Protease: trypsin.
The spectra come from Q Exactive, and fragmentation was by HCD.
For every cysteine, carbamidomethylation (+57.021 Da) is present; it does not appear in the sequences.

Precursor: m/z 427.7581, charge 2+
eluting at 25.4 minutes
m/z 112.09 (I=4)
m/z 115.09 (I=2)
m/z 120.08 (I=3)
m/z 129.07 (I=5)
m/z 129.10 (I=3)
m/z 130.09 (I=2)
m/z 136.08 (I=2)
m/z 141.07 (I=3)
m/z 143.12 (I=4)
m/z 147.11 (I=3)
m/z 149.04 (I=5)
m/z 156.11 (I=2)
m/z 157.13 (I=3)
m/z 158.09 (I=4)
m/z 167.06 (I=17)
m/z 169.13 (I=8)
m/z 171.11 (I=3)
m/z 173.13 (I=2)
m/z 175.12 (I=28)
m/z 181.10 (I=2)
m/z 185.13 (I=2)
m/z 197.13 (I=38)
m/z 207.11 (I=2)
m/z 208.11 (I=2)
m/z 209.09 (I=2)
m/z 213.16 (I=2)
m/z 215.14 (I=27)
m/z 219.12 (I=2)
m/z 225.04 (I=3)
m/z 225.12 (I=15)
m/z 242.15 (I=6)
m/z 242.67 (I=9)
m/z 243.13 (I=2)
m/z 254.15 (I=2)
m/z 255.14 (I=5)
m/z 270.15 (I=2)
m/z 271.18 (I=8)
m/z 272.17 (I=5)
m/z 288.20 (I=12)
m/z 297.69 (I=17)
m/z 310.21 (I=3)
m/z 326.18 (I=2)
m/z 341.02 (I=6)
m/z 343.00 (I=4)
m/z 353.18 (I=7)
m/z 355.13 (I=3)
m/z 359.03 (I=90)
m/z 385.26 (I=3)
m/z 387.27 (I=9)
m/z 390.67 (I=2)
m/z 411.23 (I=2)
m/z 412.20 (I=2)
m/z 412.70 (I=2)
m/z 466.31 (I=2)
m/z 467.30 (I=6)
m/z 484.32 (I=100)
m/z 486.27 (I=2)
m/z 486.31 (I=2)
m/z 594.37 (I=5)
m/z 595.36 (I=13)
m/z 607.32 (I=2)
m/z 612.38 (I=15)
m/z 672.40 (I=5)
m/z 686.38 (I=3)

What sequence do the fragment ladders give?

Neutral precursor mass: 853.502 Da, from m/z 427.7581 at charge 2+.

y ions, from the C-terminus, starting at water plus a proton (19.018):
y1 175.12: +156.10 = R
y2 288.20: +113.08 = L/I
y3 387.27: +99.07 = V
y4 484.32: +97.05 = P
y5 612.38: +128.06 = Q
Last y ion to MH+: 242.13 = a mass that would fit E + L/I, or K + N

So far the sequence reads (242.13 Da)QPVLR, with masses in place of the unread parts. Read L as L or I.

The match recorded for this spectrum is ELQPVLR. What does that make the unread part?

242.13 = EL (calculated 242.127)
The peptide's calculated mass is 853.502 Da.

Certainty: 0.99
Assigned peaks:
y1+: 175.12
y2+: 288.20
y3+: 387.27
y4+: 484.32
y4++: 242.67
y5+: 612.38
b2+: 243.13
y1-NH3+: 158.09
y2-NH3+: 271.18
y4-H2O+: 466.31
y4-NH3+: 467.30
y5-NH3+: 595.36
b2-H2O+: 225.12
b3-H2O+: 353.18
a2+: 215.14
int(PV-CO): 169.13
int(PV): 197.13
int(VL): 213.16
int(LQ): 242.15
int(PVL): 310.21
R-NH3 immonium: 112.09